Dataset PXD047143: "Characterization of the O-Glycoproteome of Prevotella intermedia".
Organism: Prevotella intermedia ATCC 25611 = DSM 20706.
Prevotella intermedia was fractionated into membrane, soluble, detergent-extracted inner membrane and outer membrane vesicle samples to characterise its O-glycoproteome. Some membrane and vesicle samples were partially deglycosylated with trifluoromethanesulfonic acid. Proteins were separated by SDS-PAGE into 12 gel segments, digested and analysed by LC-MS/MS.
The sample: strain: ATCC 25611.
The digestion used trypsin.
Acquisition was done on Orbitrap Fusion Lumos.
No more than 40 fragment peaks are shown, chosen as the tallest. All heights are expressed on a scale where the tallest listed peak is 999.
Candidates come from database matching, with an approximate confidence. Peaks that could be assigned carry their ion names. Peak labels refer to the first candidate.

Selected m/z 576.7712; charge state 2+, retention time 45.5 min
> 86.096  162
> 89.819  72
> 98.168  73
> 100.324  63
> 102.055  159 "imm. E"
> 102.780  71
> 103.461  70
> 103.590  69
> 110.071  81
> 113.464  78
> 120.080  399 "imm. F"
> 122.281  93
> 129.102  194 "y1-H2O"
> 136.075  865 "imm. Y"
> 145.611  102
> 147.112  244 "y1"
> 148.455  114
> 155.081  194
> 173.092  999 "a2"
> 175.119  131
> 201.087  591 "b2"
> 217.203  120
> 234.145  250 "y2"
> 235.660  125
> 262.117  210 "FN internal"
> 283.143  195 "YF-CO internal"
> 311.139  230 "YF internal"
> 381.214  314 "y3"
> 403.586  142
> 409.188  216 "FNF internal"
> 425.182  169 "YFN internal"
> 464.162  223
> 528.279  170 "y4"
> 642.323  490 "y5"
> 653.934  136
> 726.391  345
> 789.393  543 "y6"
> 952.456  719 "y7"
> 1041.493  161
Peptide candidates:
#1 AEYFNFFSK - 99%
Modifications: none | Molecular formula: C57H73N11O15 | Theoretical neutral mass: 1151.5288 Da | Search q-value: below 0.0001